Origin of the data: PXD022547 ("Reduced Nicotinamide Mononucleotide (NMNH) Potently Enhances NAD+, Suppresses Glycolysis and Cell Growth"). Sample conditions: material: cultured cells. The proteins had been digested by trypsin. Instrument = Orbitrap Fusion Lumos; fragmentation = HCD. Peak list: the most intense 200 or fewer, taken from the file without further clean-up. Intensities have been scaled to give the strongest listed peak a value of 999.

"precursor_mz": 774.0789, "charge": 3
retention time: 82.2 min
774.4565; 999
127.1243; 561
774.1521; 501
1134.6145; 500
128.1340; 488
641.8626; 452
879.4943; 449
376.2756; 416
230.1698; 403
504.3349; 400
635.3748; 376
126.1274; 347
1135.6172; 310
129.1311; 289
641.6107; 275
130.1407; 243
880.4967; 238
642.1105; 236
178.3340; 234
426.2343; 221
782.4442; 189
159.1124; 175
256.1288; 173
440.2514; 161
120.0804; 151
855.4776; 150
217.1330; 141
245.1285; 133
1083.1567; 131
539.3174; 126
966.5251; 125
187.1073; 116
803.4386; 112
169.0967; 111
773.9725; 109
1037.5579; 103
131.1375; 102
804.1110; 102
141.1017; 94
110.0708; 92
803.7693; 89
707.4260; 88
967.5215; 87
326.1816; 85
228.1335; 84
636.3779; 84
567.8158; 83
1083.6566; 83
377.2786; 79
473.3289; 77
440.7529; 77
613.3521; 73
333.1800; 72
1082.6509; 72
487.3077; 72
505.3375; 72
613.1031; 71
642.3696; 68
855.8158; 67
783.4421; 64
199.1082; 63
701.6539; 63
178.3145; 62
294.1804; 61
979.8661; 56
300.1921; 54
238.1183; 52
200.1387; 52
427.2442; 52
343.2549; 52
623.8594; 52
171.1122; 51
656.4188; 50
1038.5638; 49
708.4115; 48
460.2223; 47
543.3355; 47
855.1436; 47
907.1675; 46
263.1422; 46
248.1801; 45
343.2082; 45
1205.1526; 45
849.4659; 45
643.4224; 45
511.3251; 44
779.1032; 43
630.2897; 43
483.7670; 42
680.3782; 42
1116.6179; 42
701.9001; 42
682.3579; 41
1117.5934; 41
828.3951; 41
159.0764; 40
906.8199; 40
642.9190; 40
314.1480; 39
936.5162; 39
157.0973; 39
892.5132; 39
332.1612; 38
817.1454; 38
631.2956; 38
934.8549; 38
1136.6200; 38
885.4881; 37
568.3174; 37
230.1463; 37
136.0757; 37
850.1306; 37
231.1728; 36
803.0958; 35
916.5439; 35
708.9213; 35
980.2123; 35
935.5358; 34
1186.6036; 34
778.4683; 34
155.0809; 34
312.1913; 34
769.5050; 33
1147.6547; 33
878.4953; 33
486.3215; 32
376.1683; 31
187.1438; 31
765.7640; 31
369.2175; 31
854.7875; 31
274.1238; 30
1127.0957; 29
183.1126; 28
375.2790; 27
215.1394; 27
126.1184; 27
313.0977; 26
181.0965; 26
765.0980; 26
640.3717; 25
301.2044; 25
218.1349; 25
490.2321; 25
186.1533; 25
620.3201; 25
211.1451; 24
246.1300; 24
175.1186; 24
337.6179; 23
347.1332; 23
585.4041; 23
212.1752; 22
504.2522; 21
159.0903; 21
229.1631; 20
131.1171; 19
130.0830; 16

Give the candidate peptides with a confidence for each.
SVLC[Carbamidomethyl]STPTINIPASPFMQK[TMT6plex] [99%]

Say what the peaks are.
- 120.0804: imm F
- 126.1184: reporter ion
- 126.1274: reporter ion
- 127.1243: reporter ion
- 128.1340: reporter ion
- 129.1311: reporter ion
- 130.1407: reporter ion
- 131.1375: reporter ion
- 159.0764: internal AS
- 159.1124: a2
- 169.0967: b2-H2O
- 171.1122: internal TP-CO
- 181.0965: internal TP-H2O
- 187.1073: b2
- 187.1438: internal TI-CO
- 199.1082: internal TP
- 200.1387: internal IN-CO
- 211.1451: internal IP
- 215.1394: internal TI
- 217.1330: internal PF-CO
- 218.1349: internal PF-CO iso1
- 228.1335: internal IN
- 230.1698: cleaved tag
- 231.1728: cleaved tag iso1
- 238.1183: internal PAS-H2O
- 245.1285: internal PF
- 246.1300: internal PF iso1
- 256.1288: internal PAS
- 274.1238: internal LC[Carbamidomethyl]
- 294.1804: internal PTI-H2O
- 300.1921: b3
- 312.1913: internal PTI
- 314.1480: internal SPF-H2O
- 332.1612: internal SPF
- 376.1683: internal PFM
- 376.2756: y1
- 377.2786: y1 iso1
- 426.2343: internal PTIN
- 440.2514: y5++
- 440.7529: y5++ iso1
- 460.2223: b4
- 483.7670: y6++
- 486.3215: y2-H2O
- 487.3077: y2-NH3
- 504.3349: y2
- 505.3375: y2 iso1
- 539.3174: internal PTINI
- 567.8158: y8++
- 568.3174: y8++ iso1
- 630.2897: b6-H2O
- 635.3748: y3
- 636.3779: y3 iso1
- 782.4442: y4
- 783.4421: y4 iso1
- 828.3951: b8-H2O
- 878.4953: y14-H2O++
- 879.4943: y5
- 880.4967: y5 iso1
- 966.5251: y6
- 967.5215: y6 iso1
- 1037.5579: y7
- 1038.5638: y7 iso1
- 1116.6179: y8-H2O
- 1117.5934: y8-NH3
- 1134.6145: y8
- 1135.6172: y8 iso1
- 1136.6200: y8 iso2
- 1186.6036: b11

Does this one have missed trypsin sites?
It has none.